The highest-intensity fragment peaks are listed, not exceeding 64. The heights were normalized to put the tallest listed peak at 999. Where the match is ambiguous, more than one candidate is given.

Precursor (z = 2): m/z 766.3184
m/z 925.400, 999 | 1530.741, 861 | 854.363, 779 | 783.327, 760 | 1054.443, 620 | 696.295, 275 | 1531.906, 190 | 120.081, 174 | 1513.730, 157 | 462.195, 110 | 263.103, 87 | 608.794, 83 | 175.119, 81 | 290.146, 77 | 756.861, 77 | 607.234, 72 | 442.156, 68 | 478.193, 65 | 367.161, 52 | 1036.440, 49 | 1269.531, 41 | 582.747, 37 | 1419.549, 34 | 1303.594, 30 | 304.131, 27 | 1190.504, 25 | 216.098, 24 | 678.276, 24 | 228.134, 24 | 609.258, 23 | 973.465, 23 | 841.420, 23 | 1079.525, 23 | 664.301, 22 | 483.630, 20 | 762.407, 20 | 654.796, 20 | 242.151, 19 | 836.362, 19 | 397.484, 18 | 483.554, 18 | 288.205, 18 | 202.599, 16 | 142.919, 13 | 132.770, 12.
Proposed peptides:
- FS[Formyl]SQEAASSFGDDR (prob. 75%)
- [Formyl]-FSSQEAASSFGDDR (prob. 15%)
The peaks do not settle the modification site.
Source protein: Propionyl-CoA carboxylase alpha chain, mitochondrial (Pcca, Q91ZA3)
Measured neutral mass: 1530.622 Da
Ions assigned (best match): 175.119 y1, 290.146 y2, 462.195 y4, 609.258 y5, 696.295 y6, 783.327 y7, 854.363 y8, 925.400 y9, 1054.443 y10, 1269.531 y12, 263.103 b2, 478.193 b4, 607.234 b5, 678.276 b6, 1036.440 y10-H2O, 582.747 y11-H2O^2+, 216.098 int(SQ), 120.081 immonium F

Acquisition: The sample under study is from Mus musculus. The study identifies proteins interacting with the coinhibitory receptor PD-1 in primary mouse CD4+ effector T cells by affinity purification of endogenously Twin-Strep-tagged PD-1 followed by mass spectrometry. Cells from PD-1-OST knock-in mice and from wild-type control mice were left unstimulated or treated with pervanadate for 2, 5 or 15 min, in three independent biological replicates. Sample conditions: material: CD4+ effector T cells; extract: Strep-Tactin affinity purification of PD-1 complexes. The protease used was trypsin. What were the spectra measured on? Orbitrap Fusion Lumos. Where isotope peaks gave a fragment's charge, it was converted to its singly charged m/z.